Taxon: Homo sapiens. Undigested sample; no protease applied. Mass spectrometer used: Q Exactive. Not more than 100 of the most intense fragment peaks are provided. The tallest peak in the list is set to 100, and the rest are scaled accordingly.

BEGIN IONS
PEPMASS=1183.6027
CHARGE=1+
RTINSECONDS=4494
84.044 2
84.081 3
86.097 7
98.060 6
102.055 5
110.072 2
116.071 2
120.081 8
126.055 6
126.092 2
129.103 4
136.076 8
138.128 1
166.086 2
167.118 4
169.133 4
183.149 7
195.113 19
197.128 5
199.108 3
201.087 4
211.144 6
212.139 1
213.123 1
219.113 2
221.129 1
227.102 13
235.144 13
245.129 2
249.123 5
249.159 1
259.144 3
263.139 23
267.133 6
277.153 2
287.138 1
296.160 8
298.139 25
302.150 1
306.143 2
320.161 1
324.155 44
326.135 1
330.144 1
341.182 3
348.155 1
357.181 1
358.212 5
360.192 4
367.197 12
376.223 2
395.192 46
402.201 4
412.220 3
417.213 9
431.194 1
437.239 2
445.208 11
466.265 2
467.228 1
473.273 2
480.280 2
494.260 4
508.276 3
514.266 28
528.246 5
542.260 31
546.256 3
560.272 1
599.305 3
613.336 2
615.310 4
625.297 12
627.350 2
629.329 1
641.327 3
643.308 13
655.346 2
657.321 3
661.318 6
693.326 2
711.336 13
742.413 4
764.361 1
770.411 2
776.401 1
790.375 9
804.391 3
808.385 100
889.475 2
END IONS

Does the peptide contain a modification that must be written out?
No, none.

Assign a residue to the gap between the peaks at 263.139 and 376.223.
Gap 113.084: leucine or isoleucine (L/I), residue mass 113.084.

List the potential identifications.
- VYLPPEAFTF - confident, 99%

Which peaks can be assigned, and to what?
84.044 (immonium E-H2O) | 86.097 (immonium L/I) | 102.055 (immonium E) | 120.081 (immonium F) | 136.076 (immonium Y) | 166.086 (y1) | 235.144 (a2) | 249.123 (y2-H2O) | 263.139 (b2) | 267.133 (y2) | 298.139 (int PEA) | 302.150 (int AFT-H2O) | 306.143 (int PPE-H2O) | 320.161 (int AFT) | 324.155 (int PPE) | 330.144 (int EAF-H2O) | 348.155 (int EAF) | 376.223 (b3) | 395.192 (int PPEA) | 437.239 (int LPPE) | 445.208 (int PEAF) | 467.228 (y4-H2O) | 473.273 (b4) | 542.260 (int PPEAF) | 546.256 (int PEAFT) | 643.308 (int PPEAFT) | 693.326 (y6-H2O) | 711.336 (y6) | 742.413 (a7) | 770.411 (b7) | 790.375 (y7-H2O) | 808.385 (y7)